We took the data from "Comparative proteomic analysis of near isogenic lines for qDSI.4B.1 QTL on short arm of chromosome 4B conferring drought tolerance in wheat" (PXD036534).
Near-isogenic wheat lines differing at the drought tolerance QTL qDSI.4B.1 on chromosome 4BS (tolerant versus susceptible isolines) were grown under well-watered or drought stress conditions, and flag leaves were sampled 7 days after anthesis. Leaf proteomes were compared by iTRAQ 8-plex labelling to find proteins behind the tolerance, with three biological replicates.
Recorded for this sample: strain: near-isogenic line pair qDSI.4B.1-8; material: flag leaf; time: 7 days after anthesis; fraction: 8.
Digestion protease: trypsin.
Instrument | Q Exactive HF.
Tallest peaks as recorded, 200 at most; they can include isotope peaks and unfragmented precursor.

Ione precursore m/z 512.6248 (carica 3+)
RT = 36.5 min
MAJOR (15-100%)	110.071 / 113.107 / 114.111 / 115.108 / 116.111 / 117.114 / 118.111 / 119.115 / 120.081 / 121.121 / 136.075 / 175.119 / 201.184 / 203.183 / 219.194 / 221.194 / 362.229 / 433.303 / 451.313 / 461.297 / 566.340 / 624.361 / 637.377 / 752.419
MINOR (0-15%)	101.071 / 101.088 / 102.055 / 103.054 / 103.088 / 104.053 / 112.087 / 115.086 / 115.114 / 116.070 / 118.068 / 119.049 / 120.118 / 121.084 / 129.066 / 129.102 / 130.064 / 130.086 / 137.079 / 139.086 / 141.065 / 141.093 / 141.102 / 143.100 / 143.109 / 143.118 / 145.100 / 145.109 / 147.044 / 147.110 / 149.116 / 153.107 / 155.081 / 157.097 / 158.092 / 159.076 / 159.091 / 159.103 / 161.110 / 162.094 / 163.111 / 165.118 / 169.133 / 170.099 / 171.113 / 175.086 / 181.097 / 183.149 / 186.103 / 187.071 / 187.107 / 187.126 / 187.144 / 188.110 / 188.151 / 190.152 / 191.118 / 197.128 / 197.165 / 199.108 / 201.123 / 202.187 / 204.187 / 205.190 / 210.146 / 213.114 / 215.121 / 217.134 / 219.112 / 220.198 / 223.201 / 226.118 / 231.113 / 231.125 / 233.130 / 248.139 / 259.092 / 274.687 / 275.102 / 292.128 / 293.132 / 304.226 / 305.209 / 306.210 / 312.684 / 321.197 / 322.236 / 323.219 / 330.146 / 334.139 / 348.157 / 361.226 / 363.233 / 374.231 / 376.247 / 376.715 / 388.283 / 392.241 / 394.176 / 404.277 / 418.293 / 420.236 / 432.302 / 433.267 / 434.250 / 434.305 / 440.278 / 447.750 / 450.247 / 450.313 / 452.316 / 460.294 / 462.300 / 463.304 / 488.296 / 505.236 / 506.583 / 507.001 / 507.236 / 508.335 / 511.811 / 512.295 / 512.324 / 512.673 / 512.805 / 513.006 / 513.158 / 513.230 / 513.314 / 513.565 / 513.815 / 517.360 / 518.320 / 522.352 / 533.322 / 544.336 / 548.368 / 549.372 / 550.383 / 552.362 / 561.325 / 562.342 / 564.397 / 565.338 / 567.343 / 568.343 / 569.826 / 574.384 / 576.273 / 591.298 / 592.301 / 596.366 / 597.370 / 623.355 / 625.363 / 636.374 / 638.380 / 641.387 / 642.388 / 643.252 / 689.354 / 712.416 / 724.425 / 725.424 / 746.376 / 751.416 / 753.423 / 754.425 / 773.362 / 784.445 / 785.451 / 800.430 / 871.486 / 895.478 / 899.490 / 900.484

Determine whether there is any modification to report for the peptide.
Yes, it is modified: an iTRAQ 8-plex tag on the N-terminus and an iTRAQ 8-plex tag on K8.

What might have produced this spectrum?
* [iTRAQ8plex]-GVYQFADK[iTRAQ8plex] - almost certain

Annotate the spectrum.
461.297 (b2), 136.075 (immonium Y), 119.115 (reporter ion), 117.114 (reporter ion), 118.111 (reporter ion), 451.313 (y1), 362.229 (b1), 115.108 (reporter ion), 116.111 (reporter ion), 752.419 (b4), 114.111 (reporter ion), 113.107 (reporter ion), 121.121 (reporter ion), 624.361 (b3), 566.340 (y2), 433.303 (a2), 637.377 (y3), 462.300 (b2 isotope), 305.209 (intact tag), 101.071 (immonium Q), 292.128 (internal-YQ), 753.423 (b4 isotope), 784.445 (y4), 596.366 (a3), 625.363 (b3 isotope), 452.316 (y1 isotope), 137.079 (immonium Y isotope), 567.343 (y2 isotope), 638.380 (y3 isotope), 363.233 (b1 isotope), 724.425 (a4), 191.118 (internal-FA-CO), 434.305 (a2 isotope), 785.451 (y4 isotope), 899.490 (b5), 219.112 (internal-FA), 597.370 (a3 isotope), 895.478 (y5-NH3), 120.118 (reporter ion), 754.425 (b4 2nd isotope), 187.071 (internal-AD), 159.076 (internal-AD-CO), 871.486 (a5), 463.304 (b2 2nd isotope), 725.424 (a4 isotope), 293.132 (internal-YQ isotope), 447.750 (y5-H2O++), 568.343 (y2 2nd isotope), 306.210 (intact tag isotope), 115.114 (reporter ion), 334.139 (internal-FAD)

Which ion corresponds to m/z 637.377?
Assignment for m/z 637.377: y3, i.e. the last 3 residues (ADK), charge 1+.

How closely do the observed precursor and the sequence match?
The m/z calculates to 512.6274, so the error is -5.2 ppm.

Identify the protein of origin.
Photosystem II 10 kDa polypeptide, chloroplastic (CFC21_089996, A0A9R1LDD0), residues 76 to 83; number of other genes with the same peptide: 2.

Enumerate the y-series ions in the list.
y1, y2, y3 and y4.